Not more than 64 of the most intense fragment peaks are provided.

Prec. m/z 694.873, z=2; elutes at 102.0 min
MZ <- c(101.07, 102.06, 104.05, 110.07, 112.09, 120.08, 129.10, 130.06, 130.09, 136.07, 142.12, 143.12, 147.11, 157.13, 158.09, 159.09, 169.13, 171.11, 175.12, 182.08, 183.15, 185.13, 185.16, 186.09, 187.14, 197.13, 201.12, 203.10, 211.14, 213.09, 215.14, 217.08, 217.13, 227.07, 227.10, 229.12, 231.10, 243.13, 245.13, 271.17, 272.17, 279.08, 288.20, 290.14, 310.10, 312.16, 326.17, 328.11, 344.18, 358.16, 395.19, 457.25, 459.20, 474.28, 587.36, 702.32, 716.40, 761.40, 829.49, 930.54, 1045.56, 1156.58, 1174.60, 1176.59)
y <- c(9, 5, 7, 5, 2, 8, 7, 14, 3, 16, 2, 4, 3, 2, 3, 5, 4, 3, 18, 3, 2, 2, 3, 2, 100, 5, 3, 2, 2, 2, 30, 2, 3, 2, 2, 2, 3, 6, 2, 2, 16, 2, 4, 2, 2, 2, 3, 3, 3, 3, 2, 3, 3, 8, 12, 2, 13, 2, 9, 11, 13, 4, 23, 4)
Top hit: TLEDTLEIWLR [very strong, 99%]
Molecular formula: C63H101N15O20; Theoretical neutral mass: 1387.7347 Da; Explained intensity: 64%; Cleavages seen: 9 of 10; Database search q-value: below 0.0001; From protein: Valine--tRNA ligase (valS, A0A0K2GDE5); Measured neutral mass: 1387.731 Da
Annotated peaks: 175.12 = y1, 288.20 = y2, 474.28 = y3, 587.36 = y4, 716.40 = y5, 829.49 = y6, 930.54 = y7, 1045.56 = y8, 1174.60 = y9, 215.14 = b2, 344.18 = b3, 459.20 = b4, 158.09 = y1-NH3, 271.17 = y2-NH3, 457.25 = y3-NH3, 197.13 = b2-H2O, 326.17 = b3-H2O, 187.14 = a2, 217.08 = DT internal, 243.13 = LE internal, 358.16 = LED internal, 102.06 = E immonium, 112.09 = R-NH3 immonium, 159.09 = W immonium

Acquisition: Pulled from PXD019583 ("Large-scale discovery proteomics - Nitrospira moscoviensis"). In terms of species, the sample is from Nitrospira moscoviensis. Sample conditions: run type: fraction series; strain: M-1; genome: NZ_CP011801.1; material: cells; medium: NOB mineral salts medium with nitrite; setting: membrane bioreactor, steady state; extract: soluble protein fraction, high pH reversed-phase fractionated; fraction: high pH fraction 6. The sample was digested using trypsin. Acquisition was done on Q Exactive.